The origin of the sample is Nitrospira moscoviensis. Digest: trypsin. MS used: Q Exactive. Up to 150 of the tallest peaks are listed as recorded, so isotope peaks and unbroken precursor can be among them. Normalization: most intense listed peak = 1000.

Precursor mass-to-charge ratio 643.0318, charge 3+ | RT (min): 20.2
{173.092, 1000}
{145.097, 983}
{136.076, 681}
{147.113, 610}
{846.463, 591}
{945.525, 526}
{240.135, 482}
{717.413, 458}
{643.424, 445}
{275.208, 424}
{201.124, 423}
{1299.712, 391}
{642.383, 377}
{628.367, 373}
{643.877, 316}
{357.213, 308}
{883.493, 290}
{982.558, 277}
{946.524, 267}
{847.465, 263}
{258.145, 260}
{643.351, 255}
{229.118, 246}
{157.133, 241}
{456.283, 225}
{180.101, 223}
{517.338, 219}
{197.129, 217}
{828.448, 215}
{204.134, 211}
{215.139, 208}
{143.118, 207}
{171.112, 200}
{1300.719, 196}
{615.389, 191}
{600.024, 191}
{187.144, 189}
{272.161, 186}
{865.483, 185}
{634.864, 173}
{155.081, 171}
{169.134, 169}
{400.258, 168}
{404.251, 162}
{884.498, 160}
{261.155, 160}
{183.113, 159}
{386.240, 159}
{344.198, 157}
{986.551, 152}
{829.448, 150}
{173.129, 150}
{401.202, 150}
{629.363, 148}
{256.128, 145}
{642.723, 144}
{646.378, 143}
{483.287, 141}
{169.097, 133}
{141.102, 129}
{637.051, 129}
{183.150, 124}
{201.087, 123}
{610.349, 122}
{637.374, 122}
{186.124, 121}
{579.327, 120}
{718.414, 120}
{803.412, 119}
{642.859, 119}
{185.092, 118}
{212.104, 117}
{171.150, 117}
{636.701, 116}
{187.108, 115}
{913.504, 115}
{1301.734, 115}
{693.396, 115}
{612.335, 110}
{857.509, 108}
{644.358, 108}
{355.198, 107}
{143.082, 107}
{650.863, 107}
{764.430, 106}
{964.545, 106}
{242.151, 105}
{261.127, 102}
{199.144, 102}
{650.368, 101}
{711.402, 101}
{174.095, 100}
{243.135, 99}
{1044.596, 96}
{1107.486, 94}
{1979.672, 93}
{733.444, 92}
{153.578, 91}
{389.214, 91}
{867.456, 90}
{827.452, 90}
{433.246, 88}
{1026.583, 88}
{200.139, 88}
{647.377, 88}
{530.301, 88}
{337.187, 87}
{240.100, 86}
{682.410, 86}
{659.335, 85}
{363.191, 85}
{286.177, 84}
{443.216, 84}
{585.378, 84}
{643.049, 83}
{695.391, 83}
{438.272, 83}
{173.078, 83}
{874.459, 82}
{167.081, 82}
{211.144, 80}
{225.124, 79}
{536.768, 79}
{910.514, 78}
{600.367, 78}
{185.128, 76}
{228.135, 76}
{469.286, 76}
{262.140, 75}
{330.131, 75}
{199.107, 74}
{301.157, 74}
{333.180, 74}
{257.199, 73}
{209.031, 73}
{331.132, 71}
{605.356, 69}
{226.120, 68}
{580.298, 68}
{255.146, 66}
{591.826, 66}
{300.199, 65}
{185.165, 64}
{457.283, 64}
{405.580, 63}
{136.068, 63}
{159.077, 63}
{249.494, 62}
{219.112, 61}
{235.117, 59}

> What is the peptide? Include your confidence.
TAVEKVPGTVVEAELEKK [99%]

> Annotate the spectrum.
147.113: y1, 275.208: y2, 404.251: y3, 517.338: y4, 646.378: y5, 717.413: y6, 846.463: y7, 945.525: y8, 1044.596: y9, 1299.712: y12, 650.368: y12^2, 173.092: b2, 272.161: b3, 401.202: b4, 628.367: b6, 883.493: b9, 982.558: b10, 257.199: y2-H2O, 386.240: y3-H2O, 828.448: y7-H2O, 1026.583: y9-H2O, 155.081: b2-H2O, 764.430: b8-H2O, 865.483: b9-H2O, 433.246: b9-H2O^2, 964.545: b10-H2O, 145.097: a2, 143.118: internal AV-CO, 159.077: internal GT, 169.134: internal VP-CO, 171.112: internal AV, 171.150: internal VV-CO, 173.129: internal TV-CO, 183.113: internal TV-H2O, 197.129: internal VP, 199.144: internal VV, 201.087: internal EA, 201.124: internal TV, 215.139: internal EL-CO, 225.124: internal EL-H2O, 229.118: internal VE, 240.135: internal EK-H2O, 243.135: internal EL, 256.128: internal PGT, 258.145: internal EK, 330.131: internal EAE, 355.198: internal VPGT, 357.213: internal VEK, 443.216: internal EAEL, 456.283: internal VEKV, 174.095: b2 M+1, 457.283: internal VEKV M+1, 647.377: y5 M+1, 718.414: y6 M+1, 829.448: y7-H2O M+1, 847.465: y7 M+1, 884.498: b9 M+1, 946.524: y8 M+1, 1300.719: y12 M+1

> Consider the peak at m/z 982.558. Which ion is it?
m/z 982.558 is b10: the first 10 residues (TAVEKVPGTV), charge 1+.

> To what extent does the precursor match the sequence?
Calculated m/z: 643.0297; error: +3.2 ppm.